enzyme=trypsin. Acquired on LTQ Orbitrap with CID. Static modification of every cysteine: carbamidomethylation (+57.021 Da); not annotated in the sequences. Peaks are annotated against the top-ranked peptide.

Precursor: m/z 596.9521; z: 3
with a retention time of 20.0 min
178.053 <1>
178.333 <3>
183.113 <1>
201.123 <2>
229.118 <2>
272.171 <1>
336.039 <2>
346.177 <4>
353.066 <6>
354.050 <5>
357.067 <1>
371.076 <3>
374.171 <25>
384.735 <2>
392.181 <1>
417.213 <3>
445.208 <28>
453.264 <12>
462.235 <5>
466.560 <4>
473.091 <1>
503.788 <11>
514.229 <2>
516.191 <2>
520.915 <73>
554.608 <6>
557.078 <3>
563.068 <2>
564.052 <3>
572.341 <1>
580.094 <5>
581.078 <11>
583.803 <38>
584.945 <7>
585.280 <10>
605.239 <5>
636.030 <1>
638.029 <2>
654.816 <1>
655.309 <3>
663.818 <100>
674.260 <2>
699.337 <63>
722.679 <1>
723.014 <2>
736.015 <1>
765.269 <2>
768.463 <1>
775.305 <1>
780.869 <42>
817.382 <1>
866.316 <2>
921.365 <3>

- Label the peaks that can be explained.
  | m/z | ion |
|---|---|
| 572.341 | y6 |
| 768.463 | y8 +PV |
| 384.735 | y8 2+ |
| 453.264 | y9 2+ +H |
| 503.788 | y10 2+ +T |
| 583.803 | y11 2+ +C |
| 663.818 | y12 2+ +C |
| 699.337 | y13 2+ +A |
| 466.560 | y13 3+ |
| 780.869 | y14 2+ +Y |
| 520.915 | y14 3+ |
| 229.118 | b2 +EV |
| 392.181 | b3 +Y |
| 654.816 | y12-H2O 2+ |
| 655.309 | y12-NH3 2+ |
| 374.171 | b3-H2O |
| 445.208 | b4-H2O |
| 605.239 | b5-H2O |
| 765.269 | b6-H2O |
| 866.316 | b7-H2O |
| 201.123 | a2 |

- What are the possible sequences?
  1) EVYACCTHPVLSGPAK (0.99)